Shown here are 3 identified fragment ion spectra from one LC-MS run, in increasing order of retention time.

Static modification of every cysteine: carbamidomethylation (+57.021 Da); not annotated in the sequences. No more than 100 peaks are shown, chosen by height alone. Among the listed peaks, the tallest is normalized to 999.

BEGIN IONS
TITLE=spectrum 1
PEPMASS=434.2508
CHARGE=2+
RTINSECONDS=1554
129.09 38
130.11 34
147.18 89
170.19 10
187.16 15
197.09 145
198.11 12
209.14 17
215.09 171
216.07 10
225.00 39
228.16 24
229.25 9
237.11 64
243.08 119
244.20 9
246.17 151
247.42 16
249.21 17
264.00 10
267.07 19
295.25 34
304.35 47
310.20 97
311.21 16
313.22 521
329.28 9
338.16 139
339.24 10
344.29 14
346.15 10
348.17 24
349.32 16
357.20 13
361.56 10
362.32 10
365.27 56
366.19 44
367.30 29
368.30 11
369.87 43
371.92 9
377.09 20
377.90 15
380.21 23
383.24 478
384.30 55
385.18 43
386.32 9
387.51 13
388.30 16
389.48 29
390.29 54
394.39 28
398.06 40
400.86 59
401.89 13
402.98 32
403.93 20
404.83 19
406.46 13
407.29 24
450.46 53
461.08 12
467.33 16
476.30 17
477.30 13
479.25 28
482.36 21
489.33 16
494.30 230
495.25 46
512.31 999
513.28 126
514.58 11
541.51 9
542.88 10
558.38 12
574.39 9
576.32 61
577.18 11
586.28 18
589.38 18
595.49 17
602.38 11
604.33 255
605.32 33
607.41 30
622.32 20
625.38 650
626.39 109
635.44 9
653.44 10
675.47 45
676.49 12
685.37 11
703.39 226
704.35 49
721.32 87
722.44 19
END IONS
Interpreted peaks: y1 at 147.18, y2 at 246.17, y3 at 383.24, y4 at 512.31, y5 at 625.38, y5++ at 313.22, b2 at 243.08, b5 at 622.32, b6 at 721.32, y1-H2O at 129.09, y2-H2O at 228.16, y3-H2O at 365.27, y4-H2O at 494.30, y5-H2O at 607.41, b3-H2O at 338.16, b5-H2O at 604.33, b6-H2O at 703.39, a2 at 215.09, y3 isotope at 384.30, y4 isotope at 513.28, b5-H2O isotope at 605.32, y5 isotope at 626.39, b6-H2O isotope at 704.35, b6 isotope at 722.44
Possible identities:
1. EIIEHVK 0.95
Intensity explained: 72%
Bond coverage: 5 of 6

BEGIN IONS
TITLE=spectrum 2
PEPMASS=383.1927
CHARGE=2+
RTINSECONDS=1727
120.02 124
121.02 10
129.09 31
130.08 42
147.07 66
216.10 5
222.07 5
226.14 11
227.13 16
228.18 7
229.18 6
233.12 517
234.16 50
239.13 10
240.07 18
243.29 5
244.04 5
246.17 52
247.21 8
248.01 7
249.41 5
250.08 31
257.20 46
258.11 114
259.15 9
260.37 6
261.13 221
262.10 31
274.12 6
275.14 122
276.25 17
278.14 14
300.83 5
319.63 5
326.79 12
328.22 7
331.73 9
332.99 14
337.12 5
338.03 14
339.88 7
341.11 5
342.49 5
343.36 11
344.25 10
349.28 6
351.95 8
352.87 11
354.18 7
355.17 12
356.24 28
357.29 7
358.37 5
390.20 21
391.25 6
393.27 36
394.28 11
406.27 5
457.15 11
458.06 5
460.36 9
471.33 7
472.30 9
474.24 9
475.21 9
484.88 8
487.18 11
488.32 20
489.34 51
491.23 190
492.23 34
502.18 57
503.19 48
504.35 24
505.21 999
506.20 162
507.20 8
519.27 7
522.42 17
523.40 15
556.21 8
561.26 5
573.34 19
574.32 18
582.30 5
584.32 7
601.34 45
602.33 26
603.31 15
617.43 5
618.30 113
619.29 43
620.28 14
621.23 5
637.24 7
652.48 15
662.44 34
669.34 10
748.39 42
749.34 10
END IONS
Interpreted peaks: y1 at 147.07, y2 at 246.17, y4 at 390.20, y5 at 505.21, y6 at 618.30, b2 at 261.13, b6 at 619.29, y1-H2O at 129.09, y1-NH3 at 130.08, b5-H2O at 502.18, a1 at 120.02, a2 at 233.12, y4 isotope at 391.25, y5 isotope at 506.20, b6 isotope at 620.28
Possible identities:
1. M(+15.99)LDGSVK 0.95
Intensity explained: 61%
Bond coverage: 5 of 6

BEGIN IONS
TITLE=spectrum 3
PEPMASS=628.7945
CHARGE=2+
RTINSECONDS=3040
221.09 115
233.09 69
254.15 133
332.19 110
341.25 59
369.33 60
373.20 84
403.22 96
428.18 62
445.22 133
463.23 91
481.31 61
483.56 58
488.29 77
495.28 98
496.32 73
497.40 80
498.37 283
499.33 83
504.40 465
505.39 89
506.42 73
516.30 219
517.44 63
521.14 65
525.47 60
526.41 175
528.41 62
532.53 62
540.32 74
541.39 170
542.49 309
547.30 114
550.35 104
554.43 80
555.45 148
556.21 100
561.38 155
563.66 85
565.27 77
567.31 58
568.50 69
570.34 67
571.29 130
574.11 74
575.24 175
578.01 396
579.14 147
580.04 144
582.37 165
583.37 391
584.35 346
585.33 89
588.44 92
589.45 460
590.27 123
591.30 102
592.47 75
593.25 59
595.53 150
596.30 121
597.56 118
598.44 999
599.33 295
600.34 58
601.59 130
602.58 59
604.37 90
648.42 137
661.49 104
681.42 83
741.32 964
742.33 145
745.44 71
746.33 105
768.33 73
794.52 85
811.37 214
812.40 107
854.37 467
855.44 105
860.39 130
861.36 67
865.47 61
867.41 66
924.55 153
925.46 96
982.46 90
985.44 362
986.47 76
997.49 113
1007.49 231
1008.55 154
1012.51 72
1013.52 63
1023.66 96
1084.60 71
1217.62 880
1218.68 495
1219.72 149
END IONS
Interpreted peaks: y4 at 463.23, y6 at 741.32, y7 at 854.37, y8 at 985.44, y9 at 1084.60, b4 at 403.22, b5 at 516.30, b7 at 794.52, y4-H2O at 445.22, b3-H2O at 254.15, b5-H2O at 498.37, a5 at 488.29, b5-H2O isotope at 499.33, b5 isotope at 517.44, y6 isotope at 742.33, y7 isotope at 855.44, y8 isotope at 986.47
Possible identities:
1. ATVMLYDDSNK 0.95
Intensity explained: 22%
Bond coverage: 5 of 10

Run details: The sample was digested using trypsin. The instrument in this experiment was LTQ Orbitrap Velos; ions were fragmented by CID. Fragment masses are of low resolution, good to about 0.5 m/z.